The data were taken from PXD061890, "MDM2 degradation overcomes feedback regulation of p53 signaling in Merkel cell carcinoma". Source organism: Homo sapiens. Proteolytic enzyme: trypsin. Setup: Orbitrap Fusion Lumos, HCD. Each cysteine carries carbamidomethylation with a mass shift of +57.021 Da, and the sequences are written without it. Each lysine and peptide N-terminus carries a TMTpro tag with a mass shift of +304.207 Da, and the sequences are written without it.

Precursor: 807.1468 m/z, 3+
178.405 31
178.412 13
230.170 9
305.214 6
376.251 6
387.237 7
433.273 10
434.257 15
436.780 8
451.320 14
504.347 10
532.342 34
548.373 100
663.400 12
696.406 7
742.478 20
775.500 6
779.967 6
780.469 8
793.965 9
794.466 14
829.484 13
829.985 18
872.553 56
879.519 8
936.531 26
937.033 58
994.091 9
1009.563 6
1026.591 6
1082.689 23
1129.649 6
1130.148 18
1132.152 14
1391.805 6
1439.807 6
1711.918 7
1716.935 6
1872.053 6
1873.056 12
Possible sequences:
* EPERPLPPLGPVAVDPK, probability 90%
Chemical formula: C99[13C]14H185N23[15N]4O30
Calculated mass: 2418.4132 Da
Precursor error: +2.2 ppm
Matched intensity: 48%
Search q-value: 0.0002
Protein match: UPF0235 protein C15orf40 (C15orf40, Q8WUR7)
Protein's organism: Homo sapiens
Residues the ladder does not order: P2-L6, P7-V12
Fragment assignments:
178.405 31 unknown
178.412 13 unknown
230.170 9 unknown
305.214 6 cleaved tag
376.251 6 unknown
387.237 7 unknown
433.273 10 unknown
434.257 15 b1
436.780 8 unknown
451.320 14 y1
504.347 10 unknown
532.342 34 unknown
548.373 100 y2
663.400 12 y3
696.406 7 unknown
742.478 20 unknown
775.500 6 unknown
779.967 6 unknown
780.469 8 unknown
793.965 9 b12^2
794.466 14 b12^2 iso1
829.484 13 b13^2
829.985 18 b13^2 iso1
872.553 56 unknown
879.519 8 unknown
936.531 26 b15^2
937.033 58 b15^2 iso1
994.091 9 unknown
1009.563 6 b6-17
1026.591 6 b6
1082.689 23 unknown
1129.649 6 unknown
1130.148 18 unknown
1132.152 14 unknown
1391.805 6 unknown
1439.807 6 unknown
1711.918 7 unknown
1716.935 6 unknown
1872.053 6 b15
1873.056 12 b15 iso1